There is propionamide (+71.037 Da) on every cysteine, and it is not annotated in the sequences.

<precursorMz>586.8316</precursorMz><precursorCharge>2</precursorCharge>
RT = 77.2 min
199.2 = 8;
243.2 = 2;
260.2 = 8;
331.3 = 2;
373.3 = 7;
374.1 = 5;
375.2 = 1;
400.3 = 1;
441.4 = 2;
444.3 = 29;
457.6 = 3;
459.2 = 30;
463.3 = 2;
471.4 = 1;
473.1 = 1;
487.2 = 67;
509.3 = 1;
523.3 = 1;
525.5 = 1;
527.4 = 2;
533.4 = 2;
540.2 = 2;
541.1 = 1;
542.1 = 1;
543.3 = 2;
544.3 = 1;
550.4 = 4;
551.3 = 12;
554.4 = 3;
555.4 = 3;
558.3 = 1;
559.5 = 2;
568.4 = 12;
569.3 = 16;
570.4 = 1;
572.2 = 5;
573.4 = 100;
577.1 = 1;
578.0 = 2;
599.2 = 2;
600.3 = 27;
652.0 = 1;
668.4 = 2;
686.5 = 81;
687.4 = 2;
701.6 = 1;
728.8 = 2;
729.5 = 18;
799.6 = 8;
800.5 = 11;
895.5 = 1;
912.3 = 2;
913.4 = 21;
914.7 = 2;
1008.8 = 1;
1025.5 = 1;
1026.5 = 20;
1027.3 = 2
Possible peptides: {"(pyro)-QFDLLEAILK": "99%"}
Mass error: -0.2 ppm; Share of listed intensity explained: 80%; Backbone bonds with an ion: 7 of 9; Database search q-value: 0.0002; Observed mass: 1171.649 Da; Stretches of unproven order: Q1-D3
Explained peaks:
260.2 y(2)
373.3 y(3)
444.3 y(4)
573.4 y(5)
686.5 y(6)
799.6 y(7)
374.1 b(3)
487.2 b(4)
600.3 b(5)
729.5 b(6)
800.5 b(7)
913.4 b(8)
1026.5 b(9)
555.4 y(5)-18
459.2 a(4)
578.0 precursor-18^2+
375.2 b(3) isotope
687.4 y(6) isotope

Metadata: Sample conditions: run type: fraction series; organism: Methanosaeta and Candidatus Velamenicoccus archaeovorus (enrichment culture); material: cells; medium: methanogenic medium with limonene as carbon source; extract: 10 000 S pellet (10kS cells); fraction: gel slice 04. Enzyme used for proteolysis: trypsin. Tandem mass spectra were obtained on LTQ Orbitrap Velos by means of CID fragmentation. Fragments were measured at unit resolution, so match them within 0.5 m/z.